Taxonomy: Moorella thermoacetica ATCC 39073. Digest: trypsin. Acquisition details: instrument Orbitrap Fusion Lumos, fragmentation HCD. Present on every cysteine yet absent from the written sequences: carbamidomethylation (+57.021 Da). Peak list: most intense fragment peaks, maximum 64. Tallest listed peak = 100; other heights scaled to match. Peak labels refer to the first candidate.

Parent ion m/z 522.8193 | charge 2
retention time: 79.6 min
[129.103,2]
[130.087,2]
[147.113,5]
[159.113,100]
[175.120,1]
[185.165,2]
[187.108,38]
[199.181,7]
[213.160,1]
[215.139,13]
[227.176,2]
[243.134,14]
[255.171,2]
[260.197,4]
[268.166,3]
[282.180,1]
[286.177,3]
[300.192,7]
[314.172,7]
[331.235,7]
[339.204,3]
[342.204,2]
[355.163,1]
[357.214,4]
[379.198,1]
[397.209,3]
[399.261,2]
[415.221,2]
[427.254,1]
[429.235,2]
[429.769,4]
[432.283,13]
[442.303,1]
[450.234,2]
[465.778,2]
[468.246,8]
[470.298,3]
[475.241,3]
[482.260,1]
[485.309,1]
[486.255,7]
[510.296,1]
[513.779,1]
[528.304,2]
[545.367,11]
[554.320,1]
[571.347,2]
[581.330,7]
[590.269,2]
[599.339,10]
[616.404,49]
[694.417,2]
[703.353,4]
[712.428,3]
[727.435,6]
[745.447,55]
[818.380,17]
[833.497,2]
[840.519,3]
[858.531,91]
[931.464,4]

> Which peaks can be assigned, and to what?
mz,ion
147.113,y1
260.197,y2
331.235,y3
432.283,y4
545.367,y5
616.404,y6
745.447,y7
858.531,y8
429.769,y8^2
187.108,b2
300.192,b3
429.235,b4
129.103,y1-18
130.087,y1-17
727.435,y7-18
840.519,y8-18
470.298,y9-18^2
282.180,b3-18
482.260,b5-18
159.113,a2
185.165,VL-28 internal
213.160,VL internal
215.139,LT internal
243.134,LE internal
268.166,ALT-18 internal
286.177,ALT internal
314.172,LEA internal
357.214,ALTA internal
399.261,LTAI internal
415.221,EALT internal
427.254,LEAL internal

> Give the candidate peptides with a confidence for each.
{"SVLEALTAIK": "99%"}
Likely co-fragmented peptide: LLDLDNWR (2+), giving y1 175.120, b2 227.176, b3 342.204, y3 475.241, y4 590.269, y5 703.353, y6 818.380, y7 931.464